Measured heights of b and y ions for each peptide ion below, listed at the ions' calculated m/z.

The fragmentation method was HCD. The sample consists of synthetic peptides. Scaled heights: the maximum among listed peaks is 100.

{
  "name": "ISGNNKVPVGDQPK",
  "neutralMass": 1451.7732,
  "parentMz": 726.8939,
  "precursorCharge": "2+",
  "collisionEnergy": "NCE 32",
  "mz_array": [147.113,201.123,244.166,372.188,372.224,486.231,487.251,541.304,544.273,598.325,614.326,626.836,643.341,670.352,713.394,740.394,810.447,839.462,909.515,967.557,1081.600,1209.622,1252.664],
  "intensity_array": [3,4,34,1,6,5,2,2,10,3,10,7,3,20,36,100,1,26,3,7,6,7,1],
  "ion": ["y1","b2","y2","b4","y3","b5","y4","y10++","y5","y11++","b6","y12++","y6","y13++","b7","y7","b8","y8","b9","y9","y10","b12","y12"]
}

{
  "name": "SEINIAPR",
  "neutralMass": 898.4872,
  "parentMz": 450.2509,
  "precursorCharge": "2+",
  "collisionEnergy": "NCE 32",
  "mz_array": [175.119,217.082,272.172,330.166,342.214,343.209,444.209,456.293,570.336,683.420,812.462],
  "intensity_array": [10,58,18,5,1,39,3,37,100,62,1],
  "ion": ["y1","b2","y2","b3","y6++","y3","b4","y4","y5","y6","y7"]
}

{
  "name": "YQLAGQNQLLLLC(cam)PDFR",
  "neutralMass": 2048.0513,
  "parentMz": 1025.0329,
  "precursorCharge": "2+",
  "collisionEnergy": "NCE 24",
  "mz_array": [292.129,322.187,405.213,476.250,534.267,661.330,694.298,807.382,879.472,903.432,920.466,1016.516,1033.550,1129.600,1146.634,1242.684,1274.693,1355.768,1388.735,1515.799,1516.794,1573.816],
  "intensity_array": [21,17,17,8,67,8,100,38,17,4,46,38,25,17,12,12,4,21,8,8,8,8],
  "ion": ["b2","y2","b3","b4","y4","b6","y5","y6","y15++","b8","y7","b9","y8","b10","y9","b11","y10","b12","y11","b13","y12","y13"]
}

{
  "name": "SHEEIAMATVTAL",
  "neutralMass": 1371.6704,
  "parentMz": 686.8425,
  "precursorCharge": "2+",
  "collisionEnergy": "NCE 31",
  "mz_array": [132.102,203.139,225.098,304.187,354.141,399.676,435.195,483.183,485.719,585.777,596.267,667.305,798.345,869.382,970.430,1069.498],
  "intensity_array": [16,42,23,27,12,19,25,21,48,27,31,67,57,100,62,6],
  "ion": ["y1","y2","b2","y3","b3","b7++","b8++","b4","b9++","b11++","b5","b6","b7","b8","b9","b10"]
}

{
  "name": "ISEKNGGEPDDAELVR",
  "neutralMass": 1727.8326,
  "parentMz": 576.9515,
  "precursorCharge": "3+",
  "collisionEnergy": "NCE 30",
  "mz_array": [175.119,201.123,274.187,330.166,387.271,408.198,457.733,516.314,587.351,686.347,700.344,764.866,808.382,815.389,817.405,914.458,1100.522,1157.543,1271.586],
  "intensity_array": [13,11,6,1,12,4,100,20,24,5,10,15,39,28,44,54,2,4,5],
  "ion": ["y1","b2","y2","b3","y3","b8++","y8++","y4","y5","b7","y13++","y14++","y15++","b8","y7","y8","y10","y11","y12"]
}

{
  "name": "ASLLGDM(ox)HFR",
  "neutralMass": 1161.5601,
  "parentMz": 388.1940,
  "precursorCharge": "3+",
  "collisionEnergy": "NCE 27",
  "mz_array": [159.076,175.119,230.127,272.160,303.644,322.187,361.158,389.669,446.211,459.246,502.753,546.269,606.282,721.309,778.330,891.414],
  "intensity_array": [21,11,3,4,18,19,10,86,100,17,15,6,9,7,49,12],
  "ion": ["b2","y1","y3++","b3","y4++","y2","y5++","y6++","y7++","y3","y8++","y9++","y4","y5","y6","y7"]
}

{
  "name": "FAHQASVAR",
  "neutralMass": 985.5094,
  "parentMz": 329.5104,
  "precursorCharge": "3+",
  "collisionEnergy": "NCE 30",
  "mz_array": [173.116,175.119,219.113,242.619,246.156,278.137,321.653,345.224,356.172,384.709,420.228,432.257,484.230,503.294,555.267,631.352,642.299],
  "intensity_array": [2,88,2,8,100,1,1,59,39,42,15,70,12,56,7,81,3],
  "ion": ["y3++","y1","b2","b4++","y2","b5++","b6++","y3","b3","y7++","y8++","y4","b4","y5","b5","y6","b6"]
}

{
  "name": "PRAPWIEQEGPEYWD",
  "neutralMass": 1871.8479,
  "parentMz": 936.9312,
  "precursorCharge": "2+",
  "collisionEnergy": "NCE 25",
  "mz_array": [254.161,320.124,325.198,483.187,608.330,695.841,709.283,721.414,766.304,777.373,850.457,870.412,978.516,1023.405,1107.558,1164.580,1390.675,1553.738],
  "intensity_array": [21,37,24,21,21,74,17,43,34,100,36,46,28,11,54,32,27,20],
  "ion": ["b2","y2","b3","y3","b5","b12++","y5","b6","y6","b13++","b7","b14++","b8","y8","b9","b10","b12","b13"]
}